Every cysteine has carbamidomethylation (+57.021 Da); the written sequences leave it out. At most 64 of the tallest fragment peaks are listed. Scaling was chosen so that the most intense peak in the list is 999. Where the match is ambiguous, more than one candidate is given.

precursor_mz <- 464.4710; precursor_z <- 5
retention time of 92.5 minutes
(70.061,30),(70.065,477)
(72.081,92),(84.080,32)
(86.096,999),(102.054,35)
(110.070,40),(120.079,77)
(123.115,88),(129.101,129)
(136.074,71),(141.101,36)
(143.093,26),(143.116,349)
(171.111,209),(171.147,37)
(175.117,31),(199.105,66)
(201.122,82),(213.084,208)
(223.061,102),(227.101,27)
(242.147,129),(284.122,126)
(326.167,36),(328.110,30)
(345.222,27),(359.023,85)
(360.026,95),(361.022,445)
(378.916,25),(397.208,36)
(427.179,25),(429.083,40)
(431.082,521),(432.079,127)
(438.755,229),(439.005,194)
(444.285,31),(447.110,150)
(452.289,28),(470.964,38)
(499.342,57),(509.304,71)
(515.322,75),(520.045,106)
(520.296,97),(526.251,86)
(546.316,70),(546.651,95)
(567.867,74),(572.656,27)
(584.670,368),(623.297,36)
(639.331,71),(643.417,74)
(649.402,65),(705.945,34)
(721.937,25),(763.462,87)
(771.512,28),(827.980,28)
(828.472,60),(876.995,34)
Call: GLAPDLPEDLYHLIKKAVAVR - 0.99
Elemental formula: C107H176N28O29 | Source protein: Small ribosomal subunit protein uS15 (RPS13, P62277) | Protein's organism: Homo sapiens | Precursor neutral mass: 2317.319 Da | Order not shown by the fragments: G1-L2, P4-L6, A19-V20
Fragment matches: 70.07 [immonium P], 72.08 [immonium V], 84.08 [immonium K-NH3], 86.10 [immonium L/I], 102.05 [immonium E], 110.07 [immonium H], 136.07 [immonium Y], 143.12 [a2+], 171.11 [b2+], 175.12 [y1+], 199.11 [int(PE-CO)], 213.08 [int(PD)], 227.10 [int(PE)], 242.15 [b3+], 284.12 [int(APD)], 326.17 [int(PDL)], 345.22 [y3+], 378.92 [y10+++], 444.29 [y4+], 470.96 [y12+++], 499.34 [y9++], 509.30 [y13+++], 515.32 [y5+], 567.87 [y10++], 584.67 [y15+++], 643.42 [y6+], 649.40 [y11++], 705.95 [y12++], 763.46 [y13++], 771.51 [y7+], 827.98 [y14++]

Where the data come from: The sample was prepared from Homo sapiens. Conditions of this sample: strain: U2OS; material: cells; method: SILAC labelling, Q Exactive. Proteins were cut into peptides with trypsin. MS/MS fragmentation: HCD.